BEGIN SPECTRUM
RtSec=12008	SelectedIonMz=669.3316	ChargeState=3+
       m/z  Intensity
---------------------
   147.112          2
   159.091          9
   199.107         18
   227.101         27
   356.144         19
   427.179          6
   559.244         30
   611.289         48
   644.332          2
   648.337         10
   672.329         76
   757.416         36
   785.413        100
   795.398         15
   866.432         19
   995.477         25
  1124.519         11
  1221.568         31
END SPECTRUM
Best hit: ARDSELLPEEAFSWVEK, 99%
Theoretical neutral mass: 2004.9793 Da
Precursor error: -3.1 ppm
Precursor neutral mass: 2004.973 Da
Order not fixed by the main ion series: A1-E5, S13-E16
Peak assignments: 147.11 is y1; 159.09 is imm(W); 199.11 is int. PE-CO; 227.10 is int. PE; 356.14 is int. PEE; 427.18 is int. PEEA; 559.24 is b5; 611.29 is y10²⁺; 644.33 is a6; 648.34 is y5; 672.33 is b6; 757.42 is a7; 785.41 is b7; 795.40 is y6; 866.43 is y7; 995.48 is y8; 1124.52 is y9; 1221.57 is y10

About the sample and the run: Sample organism: Pseudomonas putida KT2440. Conditions of this sample: strain: PaW85 (KT2440 isogenic); material: whole cells; genotype: rluA deletion; medium: M9 glucose + casamino acids; time: mid-log phase. Proteolysis: trypsin. Analysis was carried out on LTQ Orbitrap XL.